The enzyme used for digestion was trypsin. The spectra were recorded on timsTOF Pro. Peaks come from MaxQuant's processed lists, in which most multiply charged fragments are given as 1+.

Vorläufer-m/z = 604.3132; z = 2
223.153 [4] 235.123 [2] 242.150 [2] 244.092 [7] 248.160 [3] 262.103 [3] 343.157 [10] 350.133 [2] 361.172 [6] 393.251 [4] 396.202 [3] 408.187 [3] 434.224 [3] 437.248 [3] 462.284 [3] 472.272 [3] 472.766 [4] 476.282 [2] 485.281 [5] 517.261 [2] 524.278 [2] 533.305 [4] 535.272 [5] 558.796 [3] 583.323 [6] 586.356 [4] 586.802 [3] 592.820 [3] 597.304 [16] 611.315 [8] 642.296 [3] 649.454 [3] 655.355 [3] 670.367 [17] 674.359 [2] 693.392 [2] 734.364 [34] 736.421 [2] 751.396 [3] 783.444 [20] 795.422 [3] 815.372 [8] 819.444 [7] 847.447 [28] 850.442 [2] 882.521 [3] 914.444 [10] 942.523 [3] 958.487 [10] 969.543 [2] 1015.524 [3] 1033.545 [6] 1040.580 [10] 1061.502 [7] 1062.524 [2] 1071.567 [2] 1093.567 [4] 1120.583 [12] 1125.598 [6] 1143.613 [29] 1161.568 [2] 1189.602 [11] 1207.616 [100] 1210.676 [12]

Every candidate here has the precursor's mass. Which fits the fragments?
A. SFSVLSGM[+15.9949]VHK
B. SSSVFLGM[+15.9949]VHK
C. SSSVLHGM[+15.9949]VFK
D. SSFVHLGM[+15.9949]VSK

C, that is, SSSVLHGM[+15.9949]VFK.

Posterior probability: 99%
Labelled peaks:
ion	m/z
b3-H2O+	244.092
b3+	262.103
b4-H2O+	343.157
b4+	361.172
y3+	393.251
b8++	408.187
internal SVLH	437.248
y5-CH4SO+	533.305
a6+	583.323
y5+	597.304
b6+	611.315
y6-CH4SO+	670.367
y6+	734.364
b8+	815.372
y7+	847.447
b9-CH4SO+	850.442
y8-CH4SO+	882.521
b9+	914.444
y9-H2O+	1015.524
y9+	1033.545
b10+	1061.502
y10+	1120.583
prec+	1207.616